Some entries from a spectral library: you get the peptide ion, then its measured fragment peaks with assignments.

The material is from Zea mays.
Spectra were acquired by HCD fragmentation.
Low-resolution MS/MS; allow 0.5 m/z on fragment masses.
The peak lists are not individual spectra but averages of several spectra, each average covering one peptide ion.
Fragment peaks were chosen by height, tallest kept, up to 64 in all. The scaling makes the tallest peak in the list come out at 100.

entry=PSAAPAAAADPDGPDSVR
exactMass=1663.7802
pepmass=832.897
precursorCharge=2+
         idx         mass      rel_int          ion
           1        129.3            9
           2        141.2            7
           3        157.1            5
           4        159.1            7
           5        167.1           11       b2-H2O
           6        169.1           13
           7        175.2           11           y1
           8        185.1           10           b2
           9        238.2           32       b3-H2O
          10        240.2           13
          11        244.2            5
          12        256.1           55           b3
          13        257.2            9
          14        274.3            5           y2
          15        283.2            5
          16        299.2           19           a4
          17        300.2            6
          18        309.2            7       b4-H2O
          19        311.2           11
          20        318.2            7
          21        327.2           37           b4
          22        328.3            6
          23        361.3           17           y3
          24        382.2            7
          25        424.3            8           b5
          26        467.3            4           a6
          27        495.4            9           b6
          28        497.3           17
          29        566.4           10           b7
          30        572.5            5
          31        573.4            7           y5
          32        629.4            8
          33        630.4           76           y6
          34        631.4           24       y6 M+1
          35        632.4            6
          36        637.5            7           b8
          37        643.5            6
          38        663.7            5
          39        664.5            6
          40        670.0           22        y14^2
          41        769.5            6
          42        785.2            6
          43        789.5            5
          44        815.5            5
          45        823.6           10          b10
          46        824.6            6      b10 M+1
          47        825.5            6
          48        842.5          100           y8
          49        843.5           48       y8 M+1
          50        844.5           14
          51        902.5            6      b11-H2O
          52        957.6           14           y9
          53        958.6           10       y9 M+1
          54       1028.5           14          y10
          55       1029.6           10      y10 M+1
          56       1099.5           18          y11
          57       1100.6           15      y11 M+1
          58       1170.6           15          y12
          59       1171.7           10      y12 M+1
          60       1241.7            7          y13
          61       1242.6            6      y13 M+1
          62       1338.7           61          y14
          63       1339.7           53      y14 M+1
          64       1340.7           12
Certainty: 99%

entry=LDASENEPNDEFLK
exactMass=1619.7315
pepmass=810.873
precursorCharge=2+
         idx         mass      rel_int          ion
           1        201.1           12           a2
           2        212.2            6       b2-NH3
           3        230.2            8
           4        244.2            8
           5        260.3            8           y2
           6        357.2            3
           7        407.3           14           y3
           8        454.2            3
           9        497.4            7
          10        518.4            4       y4-H2O
          11        567.3            7
          12        585.3            5
          13        603.4           11
          14        651.4            9           y5
          15        714.4            5
          16        734.5            4
          17        741.4            3       b7-H2O
          18        843.6            6
          19        862.5          100           y7
          20        863.5           51       y7 M+1
          21        864.5           13
          22        973.6            8       y8-H2O
          23       1105.6           27           y9
          24       1106.6           15       y9 M+1
          25       1216.7            5      y10-H2O
          26       1234.6           10          y10
          27       1235.7            8      y10 M+1
          28       1321.7           12          y11
          29       1322.7           10      y11 M+1
Certainty: 99%